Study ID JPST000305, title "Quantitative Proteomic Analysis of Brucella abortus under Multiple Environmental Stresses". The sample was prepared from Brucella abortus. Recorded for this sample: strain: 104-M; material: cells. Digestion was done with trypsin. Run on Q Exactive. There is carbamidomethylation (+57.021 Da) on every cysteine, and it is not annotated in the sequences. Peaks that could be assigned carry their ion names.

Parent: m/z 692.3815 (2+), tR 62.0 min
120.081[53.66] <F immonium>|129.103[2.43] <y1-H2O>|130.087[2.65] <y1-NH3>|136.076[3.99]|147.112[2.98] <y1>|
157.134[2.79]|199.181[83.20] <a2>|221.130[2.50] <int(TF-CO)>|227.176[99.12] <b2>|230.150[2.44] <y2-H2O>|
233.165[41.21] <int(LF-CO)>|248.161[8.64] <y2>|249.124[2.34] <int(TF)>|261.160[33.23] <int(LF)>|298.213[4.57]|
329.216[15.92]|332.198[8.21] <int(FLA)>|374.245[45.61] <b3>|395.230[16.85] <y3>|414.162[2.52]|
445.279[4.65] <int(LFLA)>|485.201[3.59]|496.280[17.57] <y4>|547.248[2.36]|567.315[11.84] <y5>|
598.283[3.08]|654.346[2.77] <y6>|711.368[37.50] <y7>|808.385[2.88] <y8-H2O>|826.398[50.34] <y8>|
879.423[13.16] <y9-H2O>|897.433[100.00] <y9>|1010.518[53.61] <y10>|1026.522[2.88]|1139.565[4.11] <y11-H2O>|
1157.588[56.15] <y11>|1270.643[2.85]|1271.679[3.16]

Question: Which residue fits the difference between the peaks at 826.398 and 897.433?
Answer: Taking the difference yields 71.035, in agreement with alanine (A), residue mass 71.037.

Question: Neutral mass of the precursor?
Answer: Multiplying (m/z − 1.00728) by 2 gives a neutral mass of 1382.748 Da.

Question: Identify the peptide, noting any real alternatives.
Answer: ILFLADGSATFTK
Confidence: very high
Other contenders: none close

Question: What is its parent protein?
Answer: Glutathione-dependent peroxiredoxin (BruAb1_0500, Q57EP3), residues 96 to 108.